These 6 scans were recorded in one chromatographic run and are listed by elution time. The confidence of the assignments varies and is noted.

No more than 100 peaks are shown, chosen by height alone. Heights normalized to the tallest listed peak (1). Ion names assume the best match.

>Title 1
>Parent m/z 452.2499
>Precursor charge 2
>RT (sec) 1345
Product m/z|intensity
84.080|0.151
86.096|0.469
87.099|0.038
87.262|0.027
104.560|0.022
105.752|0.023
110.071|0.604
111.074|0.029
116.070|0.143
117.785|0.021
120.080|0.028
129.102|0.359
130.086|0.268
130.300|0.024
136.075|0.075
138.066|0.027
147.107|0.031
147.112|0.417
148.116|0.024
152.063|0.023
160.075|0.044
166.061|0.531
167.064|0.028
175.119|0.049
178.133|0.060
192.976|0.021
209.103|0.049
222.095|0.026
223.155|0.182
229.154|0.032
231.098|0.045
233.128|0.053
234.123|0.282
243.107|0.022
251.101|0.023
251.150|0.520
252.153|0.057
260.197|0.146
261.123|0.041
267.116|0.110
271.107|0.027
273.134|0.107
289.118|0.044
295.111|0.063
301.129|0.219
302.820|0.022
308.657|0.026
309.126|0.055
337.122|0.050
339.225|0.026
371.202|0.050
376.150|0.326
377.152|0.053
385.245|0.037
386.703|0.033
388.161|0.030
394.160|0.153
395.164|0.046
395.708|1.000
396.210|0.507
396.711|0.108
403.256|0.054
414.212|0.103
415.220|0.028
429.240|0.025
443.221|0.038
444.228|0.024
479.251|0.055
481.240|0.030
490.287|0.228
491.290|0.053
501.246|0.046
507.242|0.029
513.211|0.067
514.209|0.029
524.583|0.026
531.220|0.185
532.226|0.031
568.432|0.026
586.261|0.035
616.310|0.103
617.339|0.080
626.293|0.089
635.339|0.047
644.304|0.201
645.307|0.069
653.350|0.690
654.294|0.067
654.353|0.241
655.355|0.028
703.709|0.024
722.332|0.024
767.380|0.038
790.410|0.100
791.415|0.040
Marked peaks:
| m/z | ion |
|---|---|
| 147.11 | y_1 +K |
| 260.20 | y_2 +I |
| 403.26 | y_3 +E[Methyl] |
| 490.29 | y_4 +S |
| 653.35 | y_5 +Y |
| 790.41 | y_6 +H |
| 395.71 | y_6++ |
| 251.15 | b_2 +IH |
| 414.21 | b_3 +Y |
| 501.25 | b_4 +S |
| 644.30 | b_5 +E[Methyl] |
| 129.10 | y_1-H2O |
| 130.09 | y_1-NH3 |
| 385.25 | y_3-H2O |
| 635.34 | y_5-H2O |
| 386.70 | y_6-H2O++ |
| 626.29 | b_5-H2O |
| 223.16 | a_2 |
| 616.31 | a_5 |
| 231.10 | SE[Methyl] internal |
| 251.10 | YS internal |
| 273.13 | HY-CO internal |
| 301.13 | HY internal |
| 376.15 | YSE[Methyl]-H2O internal |
| 388.16 | HYS internal |
| 394.16 | YSE[Methyl] internal |
| 507.24 | YSE[Methyl]I internal |
| 531.22 | HYSE[Methyl] internal |
| 84.08 | imm(K-NH3) |
| 86.10 | imm(L/I) |
| 110.07 | imm(H) |
| 136.08 | imm(Y) |
| 87.10 | imm(L/I) isotope |
| 111.07 | imm(H) isotope |
| 148.12 | y_1 isotope |
| 252.15 | b_2 isotope |
| 377.15 | YSE[Methyl]-H2O internal isotope |
| 395.16 | YSE[Methyl] internal isotope |
| 396.21 | y_6++ isotope |
| 396.71 | y_6++ 2nd isotope |
| 415.22 | b_3 isotope |
| 491.29 | y_4 isotope |
| 532.23 | HYSE[Methyl] internal isotope |
| 645.31 | b_5 isotope |
| 654.35 | y_5 isotope |
| 655.36 | y_5 2nd isotope |
| 791.42 | y_6 isotope |
Peptide matches:
#1 IHYSE[Methyl]IK: probable
Modifications: methylation on E5; Intensity explained: 76%; Neutral mass: 902.485 Da; Order not shown by the fragments: none

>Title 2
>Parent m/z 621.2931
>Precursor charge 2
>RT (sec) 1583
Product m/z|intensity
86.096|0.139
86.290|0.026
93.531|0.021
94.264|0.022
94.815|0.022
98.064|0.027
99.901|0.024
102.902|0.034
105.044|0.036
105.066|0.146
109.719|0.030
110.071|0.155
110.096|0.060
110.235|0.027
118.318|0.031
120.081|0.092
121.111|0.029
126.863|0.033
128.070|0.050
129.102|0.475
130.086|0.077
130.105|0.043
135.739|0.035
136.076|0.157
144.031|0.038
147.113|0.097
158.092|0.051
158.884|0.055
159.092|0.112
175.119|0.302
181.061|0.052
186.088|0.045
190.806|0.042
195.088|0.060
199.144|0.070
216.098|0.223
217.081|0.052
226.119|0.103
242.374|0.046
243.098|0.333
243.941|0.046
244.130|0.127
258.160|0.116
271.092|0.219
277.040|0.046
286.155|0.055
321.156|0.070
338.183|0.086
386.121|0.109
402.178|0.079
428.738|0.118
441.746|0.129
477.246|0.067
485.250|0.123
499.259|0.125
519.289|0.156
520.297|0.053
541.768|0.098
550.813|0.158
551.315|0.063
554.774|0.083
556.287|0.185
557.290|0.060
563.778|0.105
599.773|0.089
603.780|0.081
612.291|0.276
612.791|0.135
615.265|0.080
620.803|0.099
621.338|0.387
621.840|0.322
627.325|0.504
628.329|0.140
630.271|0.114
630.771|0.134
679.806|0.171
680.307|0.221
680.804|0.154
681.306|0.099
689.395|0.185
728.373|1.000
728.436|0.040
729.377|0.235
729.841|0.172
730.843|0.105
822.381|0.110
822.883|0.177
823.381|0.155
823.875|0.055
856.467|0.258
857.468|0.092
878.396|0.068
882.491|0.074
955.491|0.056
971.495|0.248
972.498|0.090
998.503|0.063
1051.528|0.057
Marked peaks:
| m/z | ion |
|---|---|
| 175.12 | y_1 +R |
| 338.18 | y_2 +Y |
| 485.25 | y_3 +F |
| 556.29 | y_4 +A |
| 627.33 | y_5 +A |
| 728.37 | y_6 +T |
| 856.47 | y_7 +K |
| 428.74 | y_7++ |
| 971.50 | y_8 +D |
| 271.09 | b_2 +[Delta:H(2)C(2)]-DE |
| 386.12 | b_3 +D |
| 615.27 | b_5 +KT |
| 158.09 | y_1-NH3 |
| 321.16 | y_2-NH3 |
| 477.25 | y_8-H2O++ |
| 541.77 | y_9-H2O++ |
| 243.10 | a_2 |
| 612.29 | parent-H2O++ |
| 244.13 | DK internal |
| 120.08 | imm(F) |
| 136.08 | imm(Y) |
| 557.29 | y_4 isotope |
| 612.79 | parent-H2O++ isotope |
| 628.33 | y_5 isotope |
| 729.38 | y_6 isotope |
| 857.47 | y_7 isotope |
| 972.50 | y_8 isotope |
Peptide matches:
#1 [Delta:H(2)C(2)]-DEDKTAAFYR: probable
Modifications: an acetaldehyde adduct on the N-terminus; Intensity explained: 43%; Neutral mass: 1240.572 Da; Order not shown by the fragments: D1-E2

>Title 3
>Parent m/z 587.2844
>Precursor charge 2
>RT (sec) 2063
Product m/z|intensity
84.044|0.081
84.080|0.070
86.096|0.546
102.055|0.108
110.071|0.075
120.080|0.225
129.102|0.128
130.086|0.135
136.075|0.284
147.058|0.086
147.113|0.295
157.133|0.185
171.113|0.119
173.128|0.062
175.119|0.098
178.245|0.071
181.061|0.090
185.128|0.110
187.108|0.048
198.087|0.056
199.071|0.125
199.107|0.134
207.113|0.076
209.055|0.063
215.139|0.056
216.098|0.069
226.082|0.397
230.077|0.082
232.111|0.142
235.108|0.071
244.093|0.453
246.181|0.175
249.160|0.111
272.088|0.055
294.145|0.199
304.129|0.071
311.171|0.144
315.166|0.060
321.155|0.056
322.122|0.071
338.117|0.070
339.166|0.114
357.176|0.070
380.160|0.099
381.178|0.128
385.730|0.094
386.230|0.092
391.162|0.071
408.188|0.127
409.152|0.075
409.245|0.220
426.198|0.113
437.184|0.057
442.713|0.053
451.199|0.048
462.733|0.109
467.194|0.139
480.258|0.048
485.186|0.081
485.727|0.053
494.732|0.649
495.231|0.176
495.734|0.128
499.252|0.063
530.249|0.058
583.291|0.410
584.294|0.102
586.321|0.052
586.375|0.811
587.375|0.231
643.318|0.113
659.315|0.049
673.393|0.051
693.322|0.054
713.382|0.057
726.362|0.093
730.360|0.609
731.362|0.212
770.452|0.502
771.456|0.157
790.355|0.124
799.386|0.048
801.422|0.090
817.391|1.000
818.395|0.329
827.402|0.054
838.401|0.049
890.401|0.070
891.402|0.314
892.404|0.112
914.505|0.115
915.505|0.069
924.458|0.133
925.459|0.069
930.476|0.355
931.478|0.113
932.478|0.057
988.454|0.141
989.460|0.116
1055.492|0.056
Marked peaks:
| m/z | ion |
|---|---|
| 147.11 | y_1 +K |
| 246.18 | y_2 +V |
| 409.25 | y_3 +Y |
| 583.29 | y_4 +C[Propionamide] |
| 730.36 | y_5 +F |
| 817.39 | y_6 +S |
| 930.48 | y_7 +L |
| 244.09 | b_2 +EN |
| 357.18 | b_3 +L |
| 129.10 | y_1-H2O |
| 130.09 | y_1-NH3 |
| 799.39 | y_6-H2O |
| 226.08 | b_2-H2O |
| 339.17 | b_3-H2O |
| 426.20 | b_4-H2O |
| 102.06 | a_1 |
| 216.10 | a_2 |
| 207.11 | SF-CO internal |
| 235.11 | SF internal |
| 315.17 | NLS internal |
| 322.12 | FC[Propionamide] internal |
| 338.12 | C[Propionamide]Y internal |
| 409.15 | SFC[Propionamide] internal |
| 437.18 | C[Propionamide]YV internal |
| 485.19 | FC[Propionamide]Y internal |
| 84.04 | imm(E-H2O) |
| 84.08 | imm(K-NH3) |
| 86.10 | imm(L/I) |
| 120.08 | imm(F) |
| 136.08 | imm(Y) |
| 584.29 | y_4 isotope |
| 731.36 | y_5 isotope |
| 818.40 | y_6 isotope |
| 931.48 | y_7 isotope |
| 932.48 | y_7 2nd isotope |
Peptide matches:
#1 ENLSFC[Propionamide]YVK: probable
Modifications: propionamide on C6; Intensity explained: 47%; Neutral mass: 1172.554 Da; Order not shown by the fragments: E1-N2

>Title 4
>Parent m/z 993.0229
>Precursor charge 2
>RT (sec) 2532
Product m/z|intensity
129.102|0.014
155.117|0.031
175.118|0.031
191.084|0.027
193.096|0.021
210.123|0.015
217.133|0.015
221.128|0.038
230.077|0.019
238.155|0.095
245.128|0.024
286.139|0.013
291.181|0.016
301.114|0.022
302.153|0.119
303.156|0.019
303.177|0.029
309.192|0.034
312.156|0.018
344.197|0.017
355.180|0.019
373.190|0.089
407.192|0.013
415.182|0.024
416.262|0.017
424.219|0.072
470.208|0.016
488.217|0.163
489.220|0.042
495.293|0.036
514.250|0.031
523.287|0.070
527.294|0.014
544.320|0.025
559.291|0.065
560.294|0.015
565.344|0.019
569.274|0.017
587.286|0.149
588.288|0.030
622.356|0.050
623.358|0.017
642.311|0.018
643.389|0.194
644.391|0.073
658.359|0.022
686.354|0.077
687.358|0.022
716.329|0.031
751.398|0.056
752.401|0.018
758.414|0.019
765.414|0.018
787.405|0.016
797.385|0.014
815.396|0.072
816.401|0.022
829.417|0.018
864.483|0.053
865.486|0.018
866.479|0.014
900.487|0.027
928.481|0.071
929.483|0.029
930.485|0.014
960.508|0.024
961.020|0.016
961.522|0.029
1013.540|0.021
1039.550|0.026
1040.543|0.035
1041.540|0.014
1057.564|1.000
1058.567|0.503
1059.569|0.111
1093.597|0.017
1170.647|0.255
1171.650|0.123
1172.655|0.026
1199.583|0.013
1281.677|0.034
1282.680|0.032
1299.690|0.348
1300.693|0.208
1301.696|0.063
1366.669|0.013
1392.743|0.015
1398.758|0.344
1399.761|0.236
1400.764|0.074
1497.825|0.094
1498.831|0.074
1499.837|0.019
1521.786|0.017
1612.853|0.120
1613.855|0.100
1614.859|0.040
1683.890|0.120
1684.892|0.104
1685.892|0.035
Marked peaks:
| m/z | ion |
|---|---|
| 175.12 | y_1 +R |
| 303.18 | y_3 +GA |
| 416.26 | y_4 +L |
| 544.32 | y_5 +Q |
| 643.39 | y_6 +V |
| 758.41 | y_7 +D |
| 960.51 | y_9 +TT |
| 1057.56 | y_10 +P |
| 1170.65 | y_11 +I |
| 1299.69 | y_12 +E |
| 1398.76 | y_13 +V |
| 1497.83 | y_14 +V |
| 1612.85 | y_15 +D |
| 1683.89 | y_16 +A |
| 302.15 | b_2 +[Delta:H(2)C(2)]-M[Oxidation]K |
| 373.19 | b_3 +A |
| 488.22 | b_4 +D |
| 587.29 | b_5 +V |
| 686.35 | b_6 +V |
| 815.40 | b_7 +E |
| 928.48 | b_8 +I |
| 527.29 | y_5-NH3 |
| 1039.55 | y_10-H2O |
| 1040.54 | y_10-NH3 |
| 1281.68 | y_12-H2O |
| 238.16 | b_2-CH4SO |
| 309.19 | b_3-CH4SO |
| 355.18 | b_3-H2O |
| 424.22 | b_4-CH4SO |
| 470.21 | b_4-H2O |
| 523.29 | b_5-CH4SO |
| 569.27 | b_5-H2O |
| 622.36 | b_6-CH4SO |
| 751.40 | b_7-CH4SO |
| 797.39 | b_7-H2O |
| 864.48 | b_8-CH4SO |
| 559.29 | a_5 |
| 658.36 | a_6 |
| 787.41 | a_7 |
| 900.49 | a_8 |
| 961.02 | parent-CH4SO++ |
| 286.14 | ADV internal |
| 415.18 | PTTD internal |
| 514.25 | PTTDV internal |
| 642.31 | PTTDVQ internal |
| 303.16 | b_2 isotope |
| 489.22 | b_4 isotope |
| 560.29 | a_5 isotope |
| 588.29 | b_5 isotope |
| 623.36 | b_6-CH4SO isotope |
| 644.39 | y_6 isotope |
| 687.36 | b_6 isotope |
| 752.40 | b_7-CH4SO isotope |
| 816.40 | b_7 isotope |
| 865.49 | b_8-CH4SO isotope |
| 929.48 | b_8 isotope |
| 930.49 | b_8 2nd isotope |
| 961.52 | parent-CH4SO++ isotope |
| 1041.54 | y_10-NH3 isotope |
| 1058.57 | y_10 isotope |
| 1059.57 | y_10 2nd isotope |
| 1171.65 | y_11 isotope |
| 1172.66 | y_11 2nd isotope |
| 1282.68 | y_12-H2O isotope |
| 1300.69 | y_12 isotope |
| 1301.70 | y_12 2nd isotope |
| 1399.76 | y_13 isotope |
| 1400.76 | y_13 2nd isotope |
| 1498.83 | y_14 isotope |
| 1499.84 | y_14 2nd isotope |
| 1613.86 | y_15 isotope |
| 1614.86 | y_15 2nd isotope |
| 1684.89 | y_16 isotope |
| 1685.89 | y_16 2nd isotope |
Peptide matches:
#1 [Delta:H(2)C(2)]-M[Oxidation]KADVVEIPTTDVQLGAR: likely
Neutral mass: 1984.031 Da

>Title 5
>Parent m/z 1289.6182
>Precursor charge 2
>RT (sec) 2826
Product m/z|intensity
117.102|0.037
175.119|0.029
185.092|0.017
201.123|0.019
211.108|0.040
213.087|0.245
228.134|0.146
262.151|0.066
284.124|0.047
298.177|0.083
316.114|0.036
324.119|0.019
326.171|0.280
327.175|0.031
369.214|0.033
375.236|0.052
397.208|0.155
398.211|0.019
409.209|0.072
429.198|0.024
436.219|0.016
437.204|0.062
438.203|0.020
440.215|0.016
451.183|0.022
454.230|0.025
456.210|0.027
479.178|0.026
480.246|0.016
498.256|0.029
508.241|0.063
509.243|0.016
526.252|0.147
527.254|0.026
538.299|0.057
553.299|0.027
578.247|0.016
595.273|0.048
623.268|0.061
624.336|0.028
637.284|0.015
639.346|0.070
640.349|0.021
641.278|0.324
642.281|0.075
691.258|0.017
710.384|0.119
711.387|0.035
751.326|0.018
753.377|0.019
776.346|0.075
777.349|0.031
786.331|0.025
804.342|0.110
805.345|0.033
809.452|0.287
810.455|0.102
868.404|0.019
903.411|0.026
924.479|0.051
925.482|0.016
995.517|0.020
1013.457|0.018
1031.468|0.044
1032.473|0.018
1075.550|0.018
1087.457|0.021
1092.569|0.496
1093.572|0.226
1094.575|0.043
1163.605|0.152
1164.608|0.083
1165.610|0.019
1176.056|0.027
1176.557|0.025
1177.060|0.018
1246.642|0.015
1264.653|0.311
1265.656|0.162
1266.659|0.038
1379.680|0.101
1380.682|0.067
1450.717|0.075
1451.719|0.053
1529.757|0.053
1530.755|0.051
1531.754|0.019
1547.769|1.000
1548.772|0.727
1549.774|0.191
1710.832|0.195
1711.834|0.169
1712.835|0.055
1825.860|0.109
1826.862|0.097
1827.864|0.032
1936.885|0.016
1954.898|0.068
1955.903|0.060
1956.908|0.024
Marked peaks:
| m/z | ion |
|---|---|
| 175.12 | y_1 +R |
| 262.15 | y_2 +S |
| 375.24 | y_3 +I |
| 538.30 | y_4 +Y |
| 639.35 | y_5 +T |
| 710.38 | y_6 +A |
| 809.45 | y_7 +V |
| 924.48 | y_8 +D |
| 995.52 | y_9 +A |
| 1092.57 | y_10 +P |
| 1163.61 | y_11 +A |
| 1264.65 | y_12 +T |
| 1379.68 | y_13 +D |
| 1450.72 | y_14 +A |
| 1547.77 | y_15 +P |
| 1710.83 | y_16 +Y |
| 1825.86 | y_17 +D |
| 1954.90 | y_18 +E |
| 1176.06 | y_22++ |
| 228.13 | b_2 +VQ |
| 440.22 | b_4 +PD |
| 553.30 | b_5 +I |
| 624.34 | b_6 +A |
| 753.38 | b_7 +E |
| 868.40 | b_8 +D |
| 1031.47 | b_9 +Y |
| 1075.55 | y_10-NH3 |
| 1246.64 | y_12-H2O |
| 1529.76 | y_15-H2O |
| 1936.89 | y_18-H2O |
| 211.11 | b_2-NH3 |
| 185.09 | PD-CO internal |
| 201.12 | IS internal |
| 213.09 | PD internal |
| 284.12 | PAD internal |
| 316.11 | AED internal |
| 326.17 | PDI internal |
| 397.21 | PDIA internal |
| 429.20 | DIAE internal |
| 454.23 | QPDI internal |
| 456.21 | PADTA internal |
| 479.18 | AEDY internal |
| 526.25 | PDIAE internal |
| 641.28 | PDIAED internal |
| 327.18 | PDI internal isotope |
| 398.21 | PDIA internal isotope |
| 527.25 | PDIAE internal isotope |
| 640.35 | y_5 isotope |
| 642.28 | PDIAED internal isotope |
| 711.39 | y_6 isotope |
| 810.46 | y_7 isotope |
| 925.48 | y_8 isotope |
| 1032.47 | b_9 isotope |
| 1093.57 | y_10 isotope |
| 1094.58 | y_10 2nd isotope |
| 1164.61 | y_11 isotope |
| 1165.61 | y_11 2nd isotope |
| 1176.56 | y_22++ isotope |
| 1177.06 | y_22++ 2nd isotope |
| 1265.66 | y_12 isotope |
| 1266.66 | y_12 2nd isotope |
| 1380.68 | y_13 isotope |
| 1451.72 | y_14 isotope |
| 1530.76 | y_15-H2O isotope |
| 1531.75 | y_15-H2O 2nd isotope |
| 1548.77 | y_15 isotope |
| 1549.77 | y_15 2nd isotope |
| 1711.83 | y_16 isotope |
| 1712.84 | y_16 2nd isotope |
| 1826.86 | y_17 isotope |
| 1827.86 | y_17 2nd isotope |
| 1955.90 | y_18 isotope |
| 1956.91 | y_18 2nd isotope |
Peptide matches:
#1 VQPDIAEDYPADTAPADVATYISR: likely
Neutral mass: 2577.222 Da

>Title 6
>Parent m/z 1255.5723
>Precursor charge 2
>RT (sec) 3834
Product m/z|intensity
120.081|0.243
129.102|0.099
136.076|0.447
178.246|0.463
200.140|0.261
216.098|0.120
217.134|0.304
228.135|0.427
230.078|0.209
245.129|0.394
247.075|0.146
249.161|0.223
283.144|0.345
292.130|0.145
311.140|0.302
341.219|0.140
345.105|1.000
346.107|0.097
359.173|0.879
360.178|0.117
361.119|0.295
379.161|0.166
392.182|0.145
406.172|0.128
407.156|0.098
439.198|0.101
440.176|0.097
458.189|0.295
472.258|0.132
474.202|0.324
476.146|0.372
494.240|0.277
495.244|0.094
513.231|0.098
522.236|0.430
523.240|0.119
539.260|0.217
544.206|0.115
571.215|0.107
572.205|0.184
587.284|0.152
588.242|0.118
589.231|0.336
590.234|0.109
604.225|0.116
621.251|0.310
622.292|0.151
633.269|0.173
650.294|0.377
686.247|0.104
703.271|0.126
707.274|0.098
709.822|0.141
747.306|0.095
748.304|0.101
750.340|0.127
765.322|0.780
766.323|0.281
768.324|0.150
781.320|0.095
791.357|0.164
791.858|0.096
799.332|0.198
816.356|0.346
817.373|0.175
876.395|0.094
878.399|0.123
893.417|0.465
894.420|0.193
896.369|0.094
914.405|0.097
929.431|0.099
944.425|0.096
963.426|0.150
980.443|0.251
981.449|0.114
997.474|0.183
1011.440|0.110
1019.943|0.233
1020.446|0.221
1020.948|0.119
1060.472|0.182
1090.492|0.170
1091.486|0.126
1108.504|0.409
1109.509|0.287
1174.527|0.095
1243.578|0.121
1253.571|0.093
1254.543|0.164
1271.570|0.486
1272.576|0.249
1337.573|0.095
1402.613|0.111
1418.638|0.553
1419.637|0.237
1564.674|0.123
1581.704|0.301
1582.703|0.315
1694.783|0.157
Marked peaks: no assignments
Peptide matches: none found
Neutral mass: 2509.130 Da

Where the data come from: In terms of species, the sample is from Prevotella intermedia ATCC 25611 = DSM 20706. Cells lysed and fractionated; SDS-PAGE into 12 gel segments, in-gel trypsin digestion; Dionex UHPLC with Orbitrap Fusion Lumos, FAIMS, HCD/CID/ETD/EThcD. Experimental condition: strain: ATCC 25611. The digestion used trypsin. Instrument = Orbitrap Fusion Lumos.